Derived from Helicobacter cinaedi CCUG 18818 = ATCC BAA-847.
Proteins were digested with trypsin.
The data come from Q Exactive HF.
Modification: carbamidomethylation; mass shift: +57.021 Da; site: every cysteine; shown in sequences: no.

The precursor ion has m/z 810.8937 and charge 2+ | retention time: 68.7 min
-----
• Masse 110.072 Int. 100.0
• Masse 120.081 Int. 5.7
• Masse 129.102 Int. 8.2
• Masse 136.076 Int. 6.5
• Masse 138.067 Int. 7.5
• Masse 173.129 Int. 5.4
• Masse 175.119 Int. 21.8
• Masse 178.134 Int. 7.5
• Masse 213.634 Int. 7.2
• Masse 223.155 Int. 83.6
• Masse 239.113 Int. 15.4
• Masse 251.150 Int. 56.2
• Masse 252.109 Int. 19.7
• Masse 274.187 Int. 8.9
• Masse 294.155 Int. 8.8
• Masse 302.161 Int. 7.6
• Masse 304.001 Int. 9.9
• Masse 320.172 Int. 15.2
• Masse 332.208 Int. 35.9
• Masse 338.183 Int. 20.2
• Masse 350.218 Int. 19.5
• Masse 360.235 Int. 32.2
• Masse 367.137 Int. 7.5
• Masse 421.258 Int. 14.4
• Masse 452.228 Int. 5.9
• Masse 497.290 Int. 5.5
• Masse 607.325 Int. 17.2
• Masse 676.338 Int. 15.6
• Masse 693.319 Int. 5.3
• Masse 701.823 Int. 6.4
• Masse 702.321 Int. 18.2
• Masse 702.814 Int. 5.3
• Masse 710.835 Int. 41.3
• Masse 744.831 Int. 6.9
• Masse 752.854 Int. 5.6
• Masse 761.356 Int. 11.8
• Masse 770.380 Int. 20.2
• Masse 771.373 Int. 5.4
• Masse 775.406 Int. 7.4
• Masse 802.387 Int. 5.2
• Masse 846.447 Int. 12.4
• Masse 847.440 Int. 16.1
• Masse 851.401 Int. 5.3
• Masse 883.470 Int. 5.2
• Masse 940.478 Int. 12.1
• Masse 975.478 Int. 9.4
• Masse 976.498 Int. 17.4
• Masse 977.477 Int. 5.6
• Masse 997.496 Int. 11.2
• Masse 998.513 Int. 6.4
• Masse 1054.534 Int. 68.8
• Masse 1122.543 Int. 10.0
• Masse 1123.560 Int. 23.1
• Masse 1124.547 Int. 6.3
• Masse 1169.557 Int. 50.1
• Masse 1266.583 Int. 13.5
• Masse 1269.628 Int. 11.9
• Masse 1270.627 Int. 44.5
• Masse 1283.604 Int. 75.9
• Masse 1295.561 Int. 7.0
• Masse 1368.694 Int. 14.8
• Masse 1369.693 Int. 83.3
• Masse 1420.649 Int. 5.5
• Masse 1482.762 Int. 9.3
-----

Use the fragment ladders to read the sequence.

The 2+ precursor ion, m/z 810.8937, has neutral mass 1619.773 Da.

The y ladder begins at 19.018 (water plus a proton) and is read from the C-terminus:
y1 175.119: +156.101 = R
y2 274.187: +99.068 = V
y3 421.258: +147.071 = F
y? 607.325: +186.067 = maybe W, or A + D, or E + G; order not shown
y? 770.380: +163.055 = Y
y? 883.470: +113.090 = L/I
y? 940.478: +57.008 = G
y? 997.496: +57.018 = G
y? 1054.534: +57.038 = G
y? 1169.557: +115.023 = D
y? 1283.604: +114.047 = N
y? 1420.649: +137.045 = H
From the last y ion up to MH+: 200.13 = maybe L/I + S, or T + V; order not shown

From a start of one proton (1.007), the b ions read from the N-terminal end:
b? 338.183: +337.176 = a stretch of undetermined residues
b? 452.228: +114.045 = N
b? 851.401: +399.173 = a stretch of undetermined residues

Together the steps give {200.13}HNDGGGLY{186.067}FVR, with each open stretch written as its mass. I and L are not distinguished.

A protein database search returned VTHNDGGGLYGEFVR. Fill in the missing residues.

200.13 Da is VT, whose residues add up to 200.116.
186.067 Da is GE, whose residues add up to 186.064.
The whole peptide comes to 1619.769 Da, against 1619.773 measured.

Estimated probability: 99%
Interpreted peaks:
110.072  immonium H
120.081  immonium F
136.076  immonium Y
173.129  a2
175.119  y1
239.113  internal TH
252.109  internal HN
274.187  y2
320.172  b3-H2O
338.183  b3
367.137  internal HND
421.258  y3
452.228  b4
607.325  y5
701.823  y13-H2O^2+
702.321  y13-NH3^2+
710.835  y13^2+
752.854  y14-NH3^2+
761.356  y14^2+
770.380  y6
802.387  precursor-NH3^2+
851.401  b9
883.470  y7
940.478  y8
997.496  y9
1054.534  y10
1169.557  y11
1266.583  y12-NH3
1283.604  y12
1420.649  y13
Probably mixed in: HIVFFEAVGGSDKGR/2 at m/z 809.92, with b2 251.150, b3 350.218, y3 360.235, b4 497.290, y7 676.338, y8 775.406, y9 846.447, y12 1269.628, y13 1368.694